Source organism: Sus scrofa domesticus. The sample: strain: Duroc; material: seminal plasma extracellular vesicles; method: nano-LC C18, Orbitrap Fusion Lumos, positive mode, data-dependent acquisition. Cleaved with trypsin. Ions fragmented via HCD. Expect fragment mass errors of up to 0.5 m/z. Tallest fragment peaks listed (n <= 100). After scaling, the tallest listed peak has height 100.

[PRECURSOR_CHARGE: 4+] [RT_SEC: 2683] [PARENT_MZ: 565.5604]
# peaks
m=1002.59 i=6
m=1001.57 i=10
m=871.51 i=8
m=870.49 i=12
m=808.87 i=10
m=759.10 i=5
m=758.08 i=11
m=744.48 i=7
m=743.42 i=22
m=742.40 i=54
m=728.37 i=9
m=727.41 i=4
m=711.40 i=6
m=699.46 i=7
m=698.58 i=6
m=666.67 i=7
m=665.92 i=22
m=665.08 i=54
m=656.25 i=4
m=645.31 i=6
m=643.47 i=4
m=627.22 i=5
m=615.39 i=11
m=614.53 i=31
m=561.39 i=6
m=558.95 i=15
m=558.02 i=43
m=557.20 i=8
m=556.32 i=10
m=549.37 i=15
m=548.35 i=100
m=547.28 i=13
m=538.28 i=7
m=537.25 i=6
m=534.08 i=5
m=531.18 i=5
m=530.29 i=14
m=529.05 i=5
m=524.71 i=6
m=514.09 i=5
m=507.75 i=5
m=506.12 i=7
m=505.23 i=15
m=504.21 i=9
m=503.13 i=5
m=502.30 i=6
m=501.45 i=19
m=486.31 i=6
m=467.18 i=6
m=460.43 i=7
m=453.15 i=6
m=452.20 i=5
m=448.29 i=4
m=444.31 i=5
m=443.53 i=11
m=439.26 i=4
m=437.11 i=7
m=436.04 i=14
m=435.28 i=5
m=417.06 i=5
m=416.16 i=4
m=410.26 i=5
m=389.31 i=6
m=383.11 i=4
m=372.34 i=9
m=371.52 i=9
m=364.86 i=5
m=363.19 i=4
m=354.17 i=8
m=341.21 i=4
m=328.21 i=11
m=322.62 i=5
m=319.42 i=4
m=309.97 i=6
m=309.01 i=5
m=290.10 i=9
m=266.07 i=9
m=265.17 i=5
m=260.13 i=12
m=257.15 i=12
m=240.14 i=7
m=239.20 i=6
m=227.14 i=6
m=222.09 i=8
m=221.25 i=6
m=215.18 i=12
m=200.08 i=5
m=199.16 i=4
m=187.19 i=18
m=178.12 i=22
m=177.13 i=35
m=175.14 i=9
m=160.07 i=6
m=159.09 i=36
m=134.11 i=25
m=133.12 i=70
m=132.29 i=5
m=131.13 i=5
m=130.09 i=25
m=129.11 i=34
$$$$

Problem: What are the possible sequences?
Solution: QKNLC(cam)TWTILMKPDQKVR (confidence 99%)

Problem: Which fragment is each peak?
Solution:
- b(2)^2+, 129.11
- imm W, 159.09
- y(1), 175.14
- b(2)-NH3, 240.14
- b(2), 257.15
- b(3)-NH3, 354.17
- y(7)^2+, 436.04
- y(8)^2+, 501.45
- y(4), 530.29
- y(4) isotope, 531.18
- y(9)^2+, 558.02
- y(10)^2+, 614.53
- y(5), 645.31
- y(11)^2+, 665.08
- b(6)-NH3, 728.37
- y(6), 742.40
- y(6) isotope, 743.42
- y(12)^2+, 758.08
- y(13)^2+, 808.87
- y(7), 870.49
- y(7) isotope, 871.51
- y(8), 1001.57
- y(8) isotope, 1002.59

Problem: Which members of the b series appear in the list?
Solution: b2.

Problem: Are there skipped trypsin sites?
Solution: 2, namely after K2 and K16.

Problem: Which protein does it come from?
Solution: Major seminal plasma glycoprotein PSP-II (P35496), residues 47 to 64; it is shared, with other genes numbering 3.